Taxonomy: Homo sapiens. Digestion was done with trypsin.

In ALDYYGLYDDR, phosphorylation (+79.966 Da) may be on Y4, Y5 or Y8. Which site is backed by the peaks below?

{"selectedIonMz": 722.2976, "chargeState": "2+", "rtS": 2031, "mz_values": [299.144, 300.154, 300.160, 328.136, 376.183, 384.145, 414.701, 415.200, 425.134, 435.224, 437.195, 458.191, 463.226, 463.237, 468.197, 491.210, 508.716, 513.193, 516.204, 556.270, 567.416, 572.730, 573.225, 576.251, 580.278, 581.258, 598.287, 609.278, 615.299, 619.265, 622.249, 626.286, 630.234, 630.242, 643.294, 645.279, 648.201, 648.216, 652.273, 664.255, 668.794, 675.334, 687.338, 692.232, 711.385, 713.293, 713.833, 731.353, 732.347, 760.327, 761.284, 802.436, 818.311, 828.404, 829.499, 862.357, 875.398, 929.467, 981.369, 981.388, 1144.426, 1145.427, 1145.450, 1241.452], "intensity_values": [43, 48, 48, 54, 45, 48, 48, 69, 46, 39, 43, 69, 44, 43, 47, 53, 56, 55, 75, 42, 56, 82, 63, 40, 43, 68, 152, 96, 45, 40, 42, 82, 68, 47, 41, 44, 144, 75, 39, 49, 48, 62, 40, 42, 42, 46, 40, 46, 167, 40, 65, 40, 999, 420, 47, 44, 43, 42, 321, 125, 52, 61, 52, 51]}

The site of modification is Y8; the peptide is ALDYYGLY(ph)DDR. Evidence: b5 at 626.286, y4 at 648.201 and y6 at 818.311. Fits Y8. Does not fit Y5. Looking at y4 at 648.201, y6 at 818.311 and y7 at 981.369, the match is with Y8, not with Y4.

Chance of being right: 0.99
Labelled peaks:
- 818.311: y6
- 981.369: y7
- 598.287: a5
- 648.201: y4
- 572.730: y8++
- 626.286: b5
- 630.234: y9++
- 761.284: y5
- 1145.427: y8 isotope
- 1144.426: y8
- 1241.452: y9-H2O
- 300.154: b3
- 713.293: precursor-H2O++
- 463.226: b4
- 435.224: a4